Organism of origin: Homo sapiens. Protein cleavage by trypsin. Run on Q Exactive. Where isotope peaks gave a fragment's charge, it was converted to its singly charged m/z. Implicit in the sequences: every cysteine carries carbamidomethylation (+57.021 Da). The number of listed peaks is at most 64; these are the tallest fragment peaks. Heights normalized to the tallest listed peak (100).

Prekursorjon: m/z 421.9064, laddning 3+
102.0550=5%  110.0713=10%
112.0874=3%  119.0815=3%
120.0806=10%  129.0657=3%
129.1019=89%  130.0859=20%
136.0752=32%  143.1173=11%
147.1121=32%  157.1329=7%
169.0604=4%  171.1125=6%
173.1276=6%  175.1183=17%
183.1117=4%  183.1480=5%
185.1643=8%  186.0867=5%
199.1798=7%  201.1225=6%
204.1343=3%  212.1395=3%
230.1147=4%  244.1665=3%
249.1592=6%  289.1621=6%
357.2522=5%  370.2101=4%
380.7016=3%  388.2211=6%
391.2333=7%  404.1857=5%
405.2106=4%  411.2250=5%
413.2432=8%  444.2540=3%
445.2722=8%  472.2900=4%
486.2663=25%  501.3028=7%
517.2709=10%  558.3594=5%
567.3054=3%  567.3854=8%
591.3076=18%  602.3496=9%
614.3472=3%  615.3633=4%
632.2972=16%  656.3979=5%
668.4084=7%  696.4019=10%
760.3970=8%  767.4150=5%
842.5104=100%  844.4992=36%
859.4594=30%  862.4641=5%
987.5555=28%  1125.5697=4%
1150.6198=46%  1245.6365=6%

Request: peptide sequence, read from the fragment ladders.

The neutral mass calculated from the precursor m/z 421.9064 and charge 3+ is 1262.697 Da.

y ions read from the C-terminal end; the starting point is water plus a proton (19.018):
y1 175.1183: +156.1005 = R
y2 289.1621: +114.0438 = N
y3 404.1857: +115.0236 = D
y4 517.2709: +113.0852 = L/I
y5 632.2972: +115.0263 = D
y6 760.3970: +128.0998 = K
y7 859.4594: +99.0624 = V
y8 987.5555: +128.0961 = K
y9 1150.6198: +163.0643 = Y
Spacing between the final y ion and MH+: 113.08 = L/I

Record: peptide IYKVKDLDNR, matched; mass 1262.698 Da, calculated. Telling L from I takes more than these masses.

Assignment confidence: 99%
Peak identities: y1 175.1183, y2 289.1621, y3 404.1857, y4 517.2709, y5 632.2972, y6 760.3970, y6++ 380.7016, y7 859.4594, y8 987.5555, y9 1150.6198, y9-NH3++ 567.3054, b3-NH3 388.2211, b7-H2O 842.5104, a2 249.1592, internal YKV 391.2333, R-NH3 immonium 112.0874, Y immonium 136.0752